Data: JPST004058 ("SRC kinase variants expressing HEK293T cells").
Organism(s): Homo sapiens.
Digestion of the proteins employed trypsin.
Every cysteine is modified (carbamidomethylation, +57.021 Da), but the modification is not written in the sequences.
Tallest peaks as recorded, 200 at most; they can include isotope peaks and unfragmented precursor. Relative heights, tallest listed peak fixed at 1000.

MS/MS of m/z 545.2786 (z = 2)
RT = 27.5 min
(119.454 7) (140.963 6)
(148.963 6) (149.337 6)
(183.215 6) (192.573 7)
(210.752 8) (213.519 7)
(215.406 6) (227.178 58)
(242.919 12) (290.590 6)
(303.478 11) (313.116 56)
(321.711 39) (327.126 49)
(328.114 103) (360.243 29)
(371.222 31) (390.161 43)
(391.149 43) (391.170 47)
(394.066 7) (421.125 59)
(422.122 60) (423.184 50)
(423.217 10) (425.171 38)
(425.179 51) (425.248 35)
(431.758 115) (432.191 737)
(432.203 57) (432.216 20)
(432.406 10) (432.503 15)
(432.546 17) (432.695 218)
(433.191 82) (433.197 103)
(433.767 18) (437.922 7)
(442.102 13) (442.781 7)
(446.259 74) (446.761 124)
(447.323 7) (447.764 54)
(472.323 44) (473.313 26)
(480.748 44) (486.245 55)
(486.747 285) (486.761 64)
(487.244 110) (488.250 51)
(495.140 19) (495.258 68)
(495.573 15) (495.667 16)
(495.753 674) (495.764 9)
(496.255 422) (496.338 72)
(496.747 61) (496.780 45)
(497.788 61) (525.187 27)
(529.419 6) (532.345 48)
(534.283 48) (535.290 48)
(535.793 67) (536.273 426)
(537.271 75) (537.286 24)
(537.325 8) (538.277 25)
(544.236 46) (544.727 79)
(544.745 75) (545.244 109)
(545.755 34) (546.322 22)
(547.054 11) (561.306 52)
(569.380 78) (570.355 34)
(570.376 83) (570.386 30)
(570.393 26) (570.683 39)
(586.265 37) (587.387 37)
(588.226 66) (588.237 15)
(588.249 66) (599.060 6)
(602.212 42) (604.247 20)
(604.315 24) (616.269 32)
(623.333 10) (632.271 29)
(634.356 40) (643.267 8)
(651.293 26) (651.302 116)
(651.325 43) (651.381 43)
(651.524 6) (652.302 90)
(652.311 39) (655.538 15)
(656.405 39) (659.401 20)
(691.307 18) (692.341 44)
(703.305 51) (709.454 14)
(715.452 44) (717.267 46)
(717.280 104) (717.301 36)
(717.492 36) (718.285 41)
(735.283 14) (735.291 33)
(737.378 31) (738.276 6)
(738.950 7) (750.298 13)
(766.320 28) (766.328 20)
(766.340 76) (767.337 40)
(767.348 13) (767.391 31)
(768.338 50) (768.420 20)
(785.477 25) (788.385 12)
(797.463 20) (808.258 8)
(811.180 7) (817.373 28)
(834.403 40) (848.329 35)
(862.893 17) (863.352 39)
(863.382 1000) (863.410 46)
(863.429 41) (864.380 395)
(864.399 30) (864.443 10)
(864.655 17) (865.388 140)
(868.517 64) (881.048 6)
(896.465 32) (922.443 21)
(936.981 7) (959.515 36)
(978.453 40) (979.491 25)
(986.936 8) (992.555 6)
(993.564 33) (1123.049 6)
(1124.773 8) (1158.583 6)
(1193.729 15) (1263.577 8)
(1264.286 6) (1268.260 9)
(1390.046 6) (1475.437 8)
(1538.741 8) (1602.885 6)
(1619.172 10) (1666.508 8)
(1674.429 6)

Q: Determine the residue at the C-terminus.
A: It is lysine (K).

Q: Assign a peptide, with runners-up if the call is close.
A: LLPDDPYEK
Est. probability: 99%
Also possible: none

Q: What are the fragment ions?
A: 536.27 = y4, 651.30 = y5, 766.33 = y6, 863.38 = y7, 432.19 = y7++, 227.18 = b2, 651.33 = b6, 423.18 = y7-H2O++, 328.11 = int(PDD), 425.17 = int(PDDP), 537.27 = y4 M+1, 538.28 = y4 M+2, 864.38 = y7 M+1

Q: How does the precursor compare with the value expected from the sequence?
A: +3.4 ppm, based on a calculated m/z of 545.2768.

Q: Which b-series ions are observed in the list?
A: b2 and b6.